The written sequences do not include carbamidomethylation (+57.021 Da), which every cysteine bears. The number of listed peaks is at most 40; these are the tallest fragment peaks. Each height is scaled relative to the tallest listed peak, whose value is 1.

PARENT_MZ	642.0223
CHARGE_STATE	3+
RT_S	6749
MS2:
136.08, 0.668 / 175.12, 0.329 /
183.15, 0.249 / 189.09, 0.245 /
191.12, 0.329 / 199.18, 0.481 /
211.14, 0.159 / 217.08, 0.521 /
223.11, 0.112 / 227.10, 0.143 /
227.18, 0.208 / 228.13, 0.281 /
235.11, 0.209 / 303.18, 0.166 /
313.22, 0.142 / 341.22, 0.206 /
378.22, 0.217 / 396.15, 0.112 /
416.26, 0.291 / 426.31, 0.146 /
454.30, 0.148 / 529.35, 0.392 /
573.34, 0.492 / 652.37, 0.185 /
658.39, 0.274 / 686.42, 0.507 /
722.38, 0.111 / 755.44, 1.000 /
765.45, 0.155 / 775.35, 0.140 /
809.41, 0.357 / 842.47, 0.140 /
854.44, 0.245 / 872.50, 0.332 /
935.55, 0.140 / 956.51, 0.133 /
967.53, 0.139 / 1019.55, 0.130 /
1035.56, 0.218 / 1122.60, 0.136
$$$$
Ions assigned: {"175.12": "y1", "199.18": "a2", "227.18": "b2", "228.13": "internal LGG", "303.18": "y2", "313.22": "a4", "341.22": "b4", "378.22": "y6(2+)", "416.26": "y3", "426.31": "a5", "454.30": "b5", "529.35": "y4", "658.39": "y5", "755.44": "y6", "842.47": "y7", "956.51": "y8"}
Candidate: LLGGLLGQTDNSPEIIQR
ID confidence: 50%
Other possibilities: LLGGLLGQTDNSPEILQR - 50%
The sequence fits with Ile and with Leu.
Observed mass: 1923.045 Da

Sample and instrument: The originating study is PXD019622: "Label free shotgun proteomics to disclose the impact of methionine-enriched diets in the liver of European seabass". The sample is from Dicentrarchus labrax. The proteins had been digested by trypsin. Acquisition instrument: Q Exactive.